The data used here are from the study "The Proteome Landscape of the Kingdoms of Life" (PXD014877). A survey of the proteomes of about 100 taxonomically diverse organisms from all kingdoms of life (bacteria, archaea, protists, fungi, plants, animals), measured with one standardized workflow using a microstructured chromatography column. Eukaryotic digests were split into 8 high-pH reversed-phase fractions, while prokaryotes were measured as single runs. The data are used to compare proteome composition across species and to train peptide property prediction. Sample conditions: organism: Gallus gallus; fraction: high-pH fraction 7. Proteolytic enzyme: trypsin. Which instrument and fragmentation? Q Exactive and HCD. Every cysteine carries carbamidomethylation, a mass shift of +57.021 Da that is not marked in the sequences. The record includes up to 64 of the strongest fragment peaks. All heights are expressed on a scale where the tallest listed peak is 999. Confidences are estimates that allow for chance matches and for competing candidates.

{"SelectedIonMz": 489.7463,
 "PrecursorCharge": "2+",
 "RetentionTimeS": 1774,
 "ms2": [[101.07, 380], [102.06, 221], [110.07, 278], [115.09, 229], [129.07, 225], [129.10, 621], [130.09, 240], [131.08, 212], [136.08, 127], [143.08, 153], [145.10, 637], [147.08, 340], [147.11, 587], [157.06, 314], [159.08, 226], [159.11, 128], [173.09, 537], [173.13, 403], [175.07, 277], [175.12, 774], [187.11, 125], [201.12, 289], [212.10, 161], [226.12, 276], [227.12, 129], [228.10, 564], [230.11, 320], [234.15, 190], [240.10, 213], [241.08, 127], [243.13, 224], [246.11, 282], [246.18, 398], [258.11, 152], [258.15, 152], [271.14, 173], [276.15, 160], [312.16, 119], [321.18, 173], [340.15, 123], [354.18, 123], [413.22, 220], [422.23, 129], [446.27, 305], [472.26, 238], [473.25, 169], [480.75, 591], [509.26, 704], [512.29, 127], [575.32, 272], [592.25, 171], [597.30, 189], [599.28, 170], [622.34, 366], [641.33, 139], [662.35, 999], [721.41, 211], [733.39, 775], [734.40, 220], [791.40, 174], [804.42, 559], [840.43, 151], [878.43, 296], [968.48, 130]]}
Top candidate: SSAASESLAR (80%); or SSAAGSSNAVK (20%)
The fragments do not clearly separate these candidates.
Ions assigned, assuming the first: imm E at 102.06, a2+ at 147.08, b2-H2O+ at 157.06, b2+ at 175.07, y1+ at 175.12, int SAA-H2O at 212.10, b3-H2O+ at 228.10, int SAA at 230.11, b3+ at 246.11, y4+ at 446.27, y5+ at 575.32, y6+ at 662.35, y7+ at 733.39, y8+ at 804.42